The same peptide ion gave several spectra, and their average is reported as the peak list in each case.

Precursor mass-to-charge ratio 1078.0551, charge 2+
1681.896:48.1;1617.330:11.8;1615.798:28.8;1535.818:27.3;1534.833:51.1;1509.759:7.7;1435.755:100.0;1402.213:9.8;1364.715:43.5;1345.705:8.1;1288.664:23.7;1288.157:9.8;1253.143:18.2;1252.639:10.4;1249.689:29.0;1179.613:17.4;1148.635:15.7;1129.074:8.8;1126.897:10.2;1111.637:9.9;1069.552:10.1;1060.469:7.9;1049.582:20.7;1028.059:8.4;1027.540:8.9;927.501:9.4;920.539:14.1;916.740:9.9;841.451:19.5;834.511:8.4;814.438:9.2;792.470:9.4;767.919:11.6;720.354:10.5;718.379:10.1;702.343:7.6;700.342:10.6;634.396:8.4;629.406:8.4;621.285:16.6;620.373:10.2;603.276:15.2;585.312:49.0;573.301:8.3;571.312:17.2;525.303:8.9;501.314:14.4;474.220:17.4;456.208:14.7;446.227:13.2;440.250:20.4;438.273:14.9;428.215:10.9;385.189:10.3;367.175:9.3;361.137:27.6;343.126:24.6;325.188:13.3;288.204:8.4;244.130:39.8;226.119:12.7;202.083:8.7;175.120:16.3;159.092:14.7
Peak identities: y1 +R at 175.12 | y2 +L at 288.20 | y4 +NV at 501.31 | y5 +K at 629.41 | y6 +Y at 792.47 | y7 +Q at 920.54 | y8 +E at 1049.58 | y9 +V at 1148.64 | y10 +T at 1249.69 | y11 +D at 1364.72 | y12 +A at 1435.76 | y12++ at 718.38 | y13 +V at 1534.83 | y13++ at 767.92 | y14 +F at 1681.90 | y14++ at 841.45 | b4 at 361.14 | b5 +I at 474.22 | b6 +F at 621.29 | b7 +V at 720.35 | b4-H2O at 343.13 | b5-H2O at 456.21 | b6-H2O at 603.28 | b7-H2O at 702.34 | a5 at 446.23 | precursor-NH3++ at 1069.55 | y13 isotope at 1535.82
Putative peptide: SGSEIFVADTVEQYKNVLR
Probability correct: 0.99
Also possible: none
Mods: none
Formula: C95H151N25O32
Calculated monoisotopic mass: 2154.0957 Da
Explained intensity: 55%
Residues the ladder does not order: S1-E4, N16-V17

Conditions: Species: Escherichia coli. The fragmentation method was HCD.